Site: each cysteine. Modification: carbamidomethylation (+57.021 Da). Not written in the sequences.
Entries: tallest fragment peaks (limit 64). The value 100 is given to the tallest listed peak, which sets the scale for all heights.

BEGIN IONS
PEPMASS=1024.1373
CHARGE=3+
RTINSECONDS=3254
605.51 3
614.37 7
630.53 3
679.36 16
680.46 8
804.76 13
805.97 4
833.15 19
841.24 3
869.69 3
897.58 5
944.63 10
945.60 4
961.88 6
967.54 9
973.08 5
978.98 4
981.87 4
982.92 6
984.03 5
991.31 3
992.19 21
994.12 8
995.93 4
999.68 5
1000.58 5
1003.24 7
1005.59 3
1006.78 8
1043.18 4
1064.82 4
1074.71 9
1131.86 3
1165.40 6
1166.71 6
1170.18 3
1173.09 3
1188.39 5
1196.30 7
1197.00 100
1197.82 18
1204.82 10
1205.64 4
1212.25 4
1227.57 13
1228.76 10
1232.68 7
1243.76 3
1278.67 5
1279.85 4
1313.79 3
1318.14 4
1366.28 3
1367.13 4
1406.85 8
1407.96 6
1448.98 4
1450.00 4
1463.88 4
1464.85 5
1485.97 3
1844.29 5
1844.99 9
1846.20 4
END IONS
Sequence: GLP(+15.99)GPP(+15.99)GAP(+15.99)GPQGFQGPPGEPGEP(+15.99)GGSGP(+15.99)MGPR (confidence 0.35) or other (confidence 0.65)
Precursor neutral mass: 3069.390 Da
Peak identities:
630.53 y6
679.36 b8
680.46 b8 isotope
804.76 y17++
833.15 y18++
944.63 y10
945.60 y10 isotope
1074.71 b12
1197.00 y25++
1227.57 y13
1228.76 y13 isotope
1278.67 b14
1279.85 b14 isotope
1406.85 b15
1407.96 b15 isotope
1448.98 b32++
1463.88 b16
1464.85 b16 isotope

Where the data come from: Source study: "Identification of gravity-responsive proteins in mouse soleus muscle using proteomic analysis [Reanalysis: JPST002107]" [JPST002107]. The sample was prepared from Mus musculus. Recorded for this sample: strain: C57BL/6J; material: soleus muscle; treatment: hypergravity. Proteins were proteolysed with trypsin. Acquired on LTQ Orbitrap Elite. Low-resolution MS/MS; allow 0.5 m/z on fragment masses.